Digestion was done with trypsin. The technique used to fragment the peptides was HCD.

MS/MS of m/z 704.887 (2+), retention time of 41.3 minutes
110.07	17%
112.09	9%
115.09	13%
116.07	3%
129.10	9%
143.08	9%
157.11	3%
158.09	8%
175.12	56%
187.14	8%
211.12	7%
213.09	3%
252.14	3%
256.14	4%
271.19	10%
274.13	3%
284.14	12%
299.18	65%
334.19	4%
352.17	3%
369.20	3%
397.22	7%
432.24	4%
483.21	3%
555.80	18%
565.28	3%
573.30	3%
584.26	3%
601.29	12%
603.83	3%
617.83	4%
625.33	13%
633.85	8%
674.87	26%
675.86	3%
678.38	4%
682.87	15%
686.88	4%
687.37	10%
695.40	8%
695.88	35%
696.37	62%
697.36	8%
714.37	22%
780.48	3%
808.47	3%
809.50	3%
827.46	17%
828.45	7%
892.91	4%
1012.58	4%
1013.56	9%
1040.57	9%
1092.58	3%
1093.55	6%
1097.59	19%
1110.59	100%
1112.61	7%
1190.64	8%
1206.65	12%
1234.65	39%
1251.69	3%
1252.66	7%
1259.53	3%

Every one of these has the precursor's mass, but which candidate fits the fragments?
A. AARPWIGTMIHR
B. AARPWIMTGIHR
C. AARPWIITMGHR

C; AARPWIITMGHR. For the b and y ions, the match counts are 12 for A, 12 for B and 16 for C.

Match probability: 99%
Fragment ions:
ion	m/z
imm. H	110.07
imm. R-17	112.09
a2	115.09
b2	143.08
y1-18	157.11
y1-17	158.09
y1	175.12
internal PW-28	256.14
a3	271.19
internal PW	284.14
b3	299.18
y3-17	352.17
y3	369.20
internal PWI	397.22
y4-17	483.21
y9^2	555.80
b5-17	565.28
y5-17	584.26
y5	601.29
b11^2	617.83
y10-17^2	625.33
y10^2	633.85
b6-17	678.38
b6	695.40
parent-18^2	695.88
parent-17^2	696.37
y6	714.37
a7	780.48
b7	808.47
y7	827.46
a9	1012.58
b9	1040.57
y9-18	1092.58
y9-17	1093.55
b10	1097.59
y9	1110.59
a11	1206.65
b11	1234.65